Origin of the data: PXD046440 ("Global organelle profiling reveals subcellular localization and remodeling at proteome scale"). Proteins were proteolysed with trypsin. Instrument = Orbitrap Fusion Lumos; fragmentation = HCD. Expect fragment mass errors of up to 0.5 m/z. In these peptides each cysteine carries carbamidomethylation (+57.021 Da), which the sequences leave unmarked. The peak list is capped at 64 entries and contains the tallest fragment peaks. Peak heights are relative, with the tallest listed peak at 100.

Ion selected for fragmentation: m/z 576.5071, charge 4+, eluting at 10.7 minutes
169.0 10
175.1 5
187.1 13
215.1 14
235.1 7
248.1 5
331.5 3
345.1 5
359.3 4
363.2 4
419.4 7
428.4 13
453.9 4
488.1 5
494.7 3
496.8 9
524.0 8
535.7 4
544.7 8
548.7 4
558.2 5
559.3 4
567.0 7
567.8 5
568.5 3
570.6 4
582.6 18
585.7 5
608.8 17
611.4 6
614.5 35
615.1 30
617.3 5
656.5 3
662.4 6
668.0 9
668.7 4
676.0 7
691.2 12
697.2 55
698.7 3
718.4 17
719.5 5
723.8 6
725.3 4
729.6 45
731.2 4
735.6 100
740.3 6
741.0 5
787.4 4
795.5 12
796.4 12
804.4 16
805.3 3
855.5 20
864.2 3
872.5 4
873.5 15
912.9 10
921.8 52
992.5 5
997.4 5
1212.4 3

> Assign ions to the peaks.
175.1: y1 | 359.3: y3 | 617.3: y5 | 718.4: y6 | 855.5: y7 | 428.4: y7^2 | 992.5: y8 | 496.8: y8^2 | 611.4: y10^2 | 676.0: y11^2 | 740.3: y12^2 | 804.4: y13^2 | 582.6: y14^3 | 921.8: y15^2 | 614.5: y15^3 | 697.2: y17^3 | 735.6: y18^3 | 215.1: b2 | 656.5: b11^2 | 795.5: y13-H2O^2 | 608.8: y15-H2O^3 | 691.2: y17-H2O^3 | 729.6: y18-H2O^3 | 187.1: a2 | 912.9: y15-H2O^2 or y15-NH3^2 | 719.5: y6 13C

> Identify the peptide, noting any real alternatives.
VDSCPHQEETQHHTEEALR
Assignment confidence: 0.99

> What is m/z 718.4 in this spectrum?
The ion y6 gives the peak at m/z 718.4; it corresponds to the last 6 residues (TEEALR), charge 1+.